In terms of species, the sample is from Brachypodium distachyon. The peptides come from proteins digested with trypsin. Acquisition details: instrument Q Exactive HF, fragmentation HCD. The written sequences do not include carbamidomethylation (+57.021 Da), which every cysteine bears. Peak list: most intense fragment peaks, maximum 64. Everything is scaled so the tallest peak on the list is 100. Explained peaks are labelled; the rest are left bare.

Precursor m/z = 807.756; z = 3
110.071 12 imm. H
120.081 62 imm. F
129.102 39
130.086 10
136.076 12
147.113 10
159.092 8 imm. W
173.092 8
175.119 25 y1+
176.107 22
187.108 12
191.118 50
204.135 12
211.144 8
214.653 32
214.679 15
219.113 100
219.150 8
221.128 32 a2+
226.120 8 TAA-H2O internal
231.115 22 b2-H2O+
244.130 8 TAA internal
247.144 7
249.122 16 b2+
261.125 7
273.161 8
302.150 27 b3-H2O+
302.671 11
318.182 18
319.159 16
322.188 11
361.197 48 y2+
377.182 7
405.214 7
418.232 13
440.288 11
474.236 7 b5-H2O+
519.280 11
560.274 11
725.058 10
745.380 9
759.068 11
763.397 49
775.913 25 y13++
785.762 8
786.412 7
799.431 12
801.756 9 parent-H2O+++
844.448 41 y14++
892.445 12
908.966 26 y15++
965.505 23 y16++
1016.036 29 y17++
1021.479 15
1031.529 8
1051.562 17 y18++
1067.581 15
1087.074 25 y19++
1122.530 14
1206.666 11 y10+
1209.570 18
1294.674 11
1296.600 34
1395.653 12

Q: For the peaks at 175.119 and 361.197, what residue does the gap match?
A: The peaks are 186.078 apart, matching tryptophan (W) with residue mass 186.079.

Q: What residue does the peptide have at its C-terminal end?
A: Arginine (R)

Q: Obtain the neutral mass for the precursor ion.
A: M = (m/z − 1.00728) × 3 = 2420.246 Da.

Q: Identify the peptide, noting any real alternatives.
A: FTAATLEHGMRPPISPKPEWR - confident, 99%

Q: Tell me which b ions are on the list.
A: b2.

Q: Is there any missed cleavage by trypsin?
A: There are none.

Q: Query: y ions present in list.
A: y1, y2, y10, y13, y14, y15, y16, y17, y18 and y19.